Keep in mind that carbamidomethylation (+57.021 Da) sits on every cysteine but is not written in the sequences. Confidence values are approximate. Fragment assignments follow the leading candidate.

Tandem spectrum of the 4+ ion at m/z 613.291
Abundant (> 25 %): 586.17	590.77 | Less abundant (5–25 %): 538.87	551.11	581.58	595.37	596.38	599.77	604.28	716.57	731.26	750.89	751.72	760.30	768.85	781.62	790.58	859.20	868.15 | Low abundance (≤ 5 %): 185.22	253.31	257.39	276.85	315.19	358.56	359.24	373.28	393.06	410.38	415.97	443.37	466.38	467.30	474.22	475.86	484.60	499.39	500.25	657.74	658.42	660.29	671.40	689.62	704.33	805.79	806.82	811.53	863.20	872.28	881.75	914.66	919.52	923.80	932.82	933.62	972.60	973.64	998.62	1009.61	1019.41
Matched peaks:
731.26 b18+++
599.77 b10-H2O++
868.15 y14++
716.57 b6
790.58 y7
689.62 y6
474.22 b4
466.38 b8++
881.75 b14++
914.66 b8-NH3
Top hit: RDDSLENTFHVWCTSDNLLK [almost certain, 99%]
PTMs: only the fixed ones; Formula: C105H160N30O36S; Monoisotopic mass: 2449.1332 Da; Intensity explained: 14%; Bond coverage: 6 of 19; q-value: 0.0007; Source protein: Aspartate-semialdehyde dehydrogenase (asd, A0A0H3KGC8); Location: 290-309; Measured neutral mass: 2449.135 Da

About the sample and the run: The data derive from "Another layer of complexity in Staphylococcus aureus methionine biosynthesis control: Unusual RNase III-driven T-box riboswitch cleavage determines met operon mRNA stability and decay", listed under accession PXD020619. The sample was sourced from Staphylococcus aureus subsp. aureus str. Newman. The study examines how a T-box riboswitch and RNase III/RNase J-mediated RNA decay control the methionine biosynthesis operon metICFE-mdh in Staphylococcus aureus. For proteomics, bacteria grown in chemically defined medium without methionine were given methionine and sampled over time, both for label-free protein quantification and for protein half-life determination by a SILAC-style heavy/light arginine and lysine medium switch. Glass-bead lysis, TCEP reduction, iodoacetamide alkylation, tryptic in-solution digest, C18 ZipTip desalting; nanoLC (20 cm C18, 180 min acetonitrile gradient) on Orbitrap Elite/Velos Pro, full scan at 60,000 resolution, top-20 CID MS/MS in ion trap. Experimental condition: strain: Newman; material: cells; medium: chemically defined medium without methionine; treatment: methionine addition after methionine deprivation; dose: 10 mM methionine. Cleaved with trypsin. Fragment m/z values are accurate only to about 0.5.